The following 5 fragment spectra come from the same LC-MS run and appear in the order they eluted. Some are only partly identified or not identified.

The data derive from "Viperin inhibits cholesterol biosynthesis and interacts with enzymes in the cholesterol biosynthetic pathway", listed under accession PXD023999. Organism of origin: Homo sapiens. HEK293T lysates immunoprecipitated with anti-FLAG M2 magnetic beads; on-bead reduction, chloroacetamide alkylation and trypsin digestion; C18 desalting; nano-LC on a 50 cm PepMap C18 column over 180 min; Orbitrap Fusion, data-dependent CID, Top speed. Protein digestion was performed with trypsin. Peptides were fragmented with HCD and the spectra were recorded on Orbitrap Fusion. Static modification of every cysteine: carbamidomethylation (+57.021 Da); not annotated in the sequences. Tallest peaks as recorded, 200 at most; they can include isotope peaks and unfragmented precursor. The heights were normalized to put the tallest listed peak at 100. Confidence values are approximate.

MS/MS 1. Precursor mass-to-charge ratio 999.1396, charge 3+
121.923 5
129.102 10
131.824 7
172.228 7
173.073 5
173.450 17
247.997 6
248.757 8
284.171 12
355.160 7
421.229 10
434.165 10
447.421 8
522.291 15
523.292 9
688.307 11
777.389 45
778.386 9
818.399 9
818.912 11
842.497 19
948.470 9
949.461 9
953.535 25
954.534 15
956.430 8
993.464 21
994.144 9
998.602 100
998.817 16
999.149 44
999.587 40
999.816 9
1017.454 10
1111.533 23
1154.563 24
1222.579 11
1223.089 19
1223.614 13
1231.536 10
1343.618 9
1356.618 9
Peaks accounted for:
284.171	y2 +HK
421.229	y3 +H
948.470	y8
1111.533	y9 +Y
818.399	y14(2+)
1222.579	y23(2+)
688.307	b6
1231.536	b13
129.102	y1-H2O
434.165	b4-H2O
998.817	precursor(3+)
355.160	internal PQE
999.149	precursor(3+)+i
1223.089	y23(2+)+i
Likeliest peptide: NSSYVHGGVDASGKPQEAVYGQNDIHHK selected as M+1
Match probability: 0.70
Close rivals: NSSYVHGGVDASGKPQ(+0.98)EAVYGQNDIHHK - 0.10
Deamidation and a 13C precursor both add about 1 Da.

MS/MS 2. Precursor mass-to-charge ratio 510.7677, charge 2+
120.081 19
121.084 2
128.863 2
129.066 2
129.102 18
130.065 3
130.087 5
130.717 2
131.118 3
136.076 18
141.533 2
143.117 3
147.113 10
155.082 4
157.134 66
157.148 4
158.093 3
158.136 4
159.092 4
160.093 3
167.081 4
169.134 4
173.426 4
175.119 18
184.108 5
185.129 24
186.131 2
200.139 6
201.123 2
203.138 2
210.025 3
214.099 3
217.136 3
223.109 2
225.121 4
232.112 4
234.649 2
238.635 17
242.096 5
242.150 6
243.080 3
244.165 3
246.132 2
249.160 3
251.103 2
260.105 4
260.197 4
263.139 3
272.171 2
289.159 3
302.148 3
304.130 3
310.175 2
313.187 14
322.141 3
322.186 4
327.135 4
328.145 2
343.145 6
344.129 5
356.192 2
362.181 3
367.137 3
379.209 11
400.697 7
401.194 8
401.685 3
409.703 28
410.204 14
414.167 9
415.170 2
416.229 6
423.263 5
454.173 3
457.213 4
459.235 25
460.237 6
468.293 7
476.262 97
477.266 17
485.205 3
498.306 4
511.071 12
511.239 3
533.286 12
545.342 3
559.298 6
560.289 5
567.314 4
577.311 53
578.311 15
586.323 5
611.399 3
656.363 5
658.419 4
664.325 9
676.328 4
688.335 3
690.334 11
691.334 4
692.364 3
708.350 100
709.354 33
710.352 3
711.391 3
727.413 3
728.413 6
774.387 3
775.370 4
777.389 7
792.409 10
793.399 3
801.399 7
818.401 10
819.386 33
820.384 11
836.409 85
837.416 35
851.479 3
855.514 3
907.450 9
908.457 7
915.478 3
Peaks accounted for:
175.119	y1 +R
322.186	y2 +F
379.209	y3 +G
476.262	y4 +P
238.635	y4(2+)
577.311	y5 +T
289.159	y5(2+)
708.350	y6 +M
836.409	y7 +Q
185.129	b2 +AL
313.187	b3 +Q
158.093	y1-NH3
362.181	y3-NH3
459.235	y4-NH3
559.298	y5-H2O
690.334	y6-H2O
818.401	y7-H2O
819.386	y7-NH3
409.703	y7-H2O(2+)
157.134	a2
155.082	internal PG
232.112	internal QM-CO
242.150	internal LQ
260.105	internal QM
302.148	internal PGF
120.081	immonium F
121.084	immonium F+i
158.136	a2+i
186.131	b2+i
410.204	y7-H2O(2+)+i
460.237	y4-NH3+i
477.266	y4+i
578.311	y5+i
691.334	y6-H2O+i
709.354	y6+i
710.352	y6+2i
820.384	y7-NH3+i
837.416	y7+i
Likeliest peptide: ALQMTPGFR
Match probability: 0.99
Chemical formula: C45H73N13O12S
Intensity explained: 67%
Order not fixed by the main ion series: A1-L2

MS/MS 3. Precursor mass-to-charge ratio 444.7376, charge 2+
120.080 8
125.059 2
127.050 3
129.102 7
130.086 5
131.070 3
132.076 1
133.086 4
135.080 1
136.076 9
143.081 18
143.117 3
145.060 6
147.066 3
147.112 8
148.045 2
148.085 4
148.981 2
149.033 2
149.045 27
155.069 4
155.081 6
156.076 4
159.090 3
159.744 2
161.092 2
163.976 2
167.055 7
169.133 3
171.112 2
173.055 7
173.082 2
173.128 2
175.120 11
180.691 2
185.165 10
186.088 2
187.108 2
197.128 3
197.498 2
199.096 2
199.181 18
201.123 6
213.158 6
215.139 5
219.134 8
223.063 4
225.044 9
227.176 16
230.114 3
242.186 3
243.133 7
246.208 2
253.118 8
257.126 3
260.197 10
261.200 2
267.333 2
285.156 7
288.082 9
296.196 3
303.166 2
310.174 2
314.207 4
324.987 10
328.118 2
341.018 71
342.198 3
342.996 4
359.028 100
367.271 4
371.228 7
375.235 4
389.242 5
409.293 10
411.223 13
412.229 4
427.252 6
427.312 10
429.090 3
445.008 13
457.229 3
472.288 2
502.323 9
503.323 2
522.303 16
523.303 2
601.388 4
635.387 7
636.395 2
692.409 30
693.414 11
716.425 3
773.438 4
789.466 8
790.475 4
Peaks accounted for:
147.112	y1 +K
260.197	y2 +L
601.388	y5 +DLL
773.438	y7 +GD
173.055	b2 +DG
288.082	b3 +D
129.102	y1-H2O
130.086	y1-NH3
242.186	y2-H2O
145.060	a2
261.200	y2+i
Likeliest peptide: DGDDLLLK
Match probability: 0.65

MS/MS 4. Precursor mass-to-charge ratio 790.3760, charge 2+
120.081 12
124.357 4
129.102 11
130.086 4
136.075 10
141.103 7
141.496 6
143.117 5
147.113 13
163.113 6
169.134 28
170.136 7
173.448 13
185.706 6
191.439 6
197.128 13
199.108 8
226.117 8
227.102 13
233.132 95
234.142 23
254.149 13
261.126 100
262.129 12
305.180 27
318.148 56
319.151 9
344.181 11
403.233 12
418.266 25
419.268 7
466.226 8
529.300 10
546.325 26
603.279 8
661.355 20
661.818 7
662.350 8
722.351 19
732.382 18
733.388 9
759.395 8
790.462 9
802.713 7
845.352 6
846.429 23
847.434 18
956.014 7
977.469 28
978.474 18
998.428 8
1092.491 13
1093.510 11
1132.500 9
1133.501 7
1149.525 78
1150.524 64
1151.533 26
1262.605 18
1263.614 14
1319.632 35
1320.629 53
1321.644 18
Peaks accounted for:
147.113	y1 +K
234.142	y2 +S
305.180	y3 +A
418.266	y4 +L
546.325	y5 +Q
661.355	y6 +D
732.382	y7 +A
846.429	y8 +N
977.469	y9 +M
1092.491	y10 +D
1149.525	y11 +G
1262.605	y12 +L
1319.632	y13 +G
261.126	b2 +M(+15.99)L
318.148	b3 +G
603.279	b6 +LGD
129.102	y1-H2O
130.086	y1-NH3
529.300	y5-NH3
1132.500	y11-NH3
197.128	b2-CH4SO
254.149	b3-CH4SO
233.132	a2
262.129	b2+i
319.151	b3+i
419.268	y4+i
733.388	y7+i
847.434	y8+i
978.474	y9+i
1133.501	y11-NH3+i
1150.524	y11+i
1151.533	y11+2i
1263.614	y12+i
1320.629	y13+i
Likeliest peptide: M(+15.99)LGLGDMNADQLASK
Match probability: 0.99
Chemical formula: C64H110N18O24S2
Intensity explained: 76%
Order not fixed by the main ion series: M1-L2

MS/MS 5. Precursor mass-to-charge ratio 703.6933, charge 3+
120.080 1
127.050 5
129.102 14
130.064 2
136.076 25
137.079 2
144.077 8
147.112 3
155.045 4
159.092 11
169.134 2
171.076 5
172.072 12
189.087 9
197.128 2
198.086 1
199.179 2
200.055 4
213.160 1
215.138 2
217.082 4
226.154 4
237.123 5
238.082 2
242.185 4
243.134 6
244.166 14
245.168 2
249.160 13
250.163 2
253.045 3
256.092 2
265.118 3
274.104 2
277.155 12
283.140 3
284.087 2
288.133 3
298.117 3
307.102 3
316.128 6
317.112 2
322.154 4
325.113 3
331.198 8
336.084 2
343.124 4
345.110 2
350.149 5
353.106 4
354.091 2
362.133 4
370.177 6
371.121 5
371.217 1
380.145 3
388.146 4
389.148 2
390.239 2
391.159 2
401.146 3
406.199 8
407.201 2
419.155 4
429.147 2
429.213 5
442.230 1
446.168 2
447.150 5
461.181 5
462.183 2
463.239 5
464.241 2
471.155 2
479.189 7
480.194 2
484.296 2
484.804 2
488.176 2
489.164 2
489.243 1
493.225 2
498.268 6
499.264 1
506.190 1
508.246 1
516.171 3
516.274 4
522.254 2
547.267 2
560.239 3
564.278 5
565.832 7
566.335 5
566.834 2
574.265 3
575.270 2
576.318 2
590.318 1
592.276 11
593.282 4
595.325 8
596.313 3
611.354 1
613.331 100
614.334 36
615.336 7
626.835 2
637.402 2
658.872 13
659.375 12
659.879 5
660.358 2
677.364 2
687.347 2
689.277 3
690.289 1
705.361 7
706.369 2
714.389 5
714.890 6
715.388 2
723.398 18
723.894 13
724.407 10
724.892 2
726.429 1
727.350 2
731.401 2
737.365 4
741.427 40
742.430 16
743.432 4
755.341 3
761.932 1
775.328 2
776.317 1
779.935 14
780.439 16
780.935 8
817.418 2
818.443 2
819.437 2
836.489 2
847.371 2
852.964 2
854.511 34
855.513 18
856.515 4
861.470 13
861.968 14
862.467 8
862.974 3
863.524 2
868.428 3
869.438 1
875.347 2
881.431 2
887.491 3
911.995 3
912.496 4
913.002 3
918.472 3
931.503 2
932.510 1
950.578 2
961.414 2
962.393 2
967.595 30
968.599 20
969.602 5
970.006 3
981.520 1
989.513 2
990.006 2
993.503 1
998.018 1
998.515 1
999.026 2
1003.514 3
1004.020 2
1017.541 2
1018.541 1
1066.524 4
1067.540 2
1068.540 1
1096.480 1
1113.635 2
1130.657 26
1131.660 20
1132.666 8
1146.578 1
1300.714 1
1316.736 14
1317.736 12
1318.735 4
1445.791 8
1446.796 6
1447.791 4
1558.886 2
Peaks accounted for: none made
Likeliest peptide: unidentified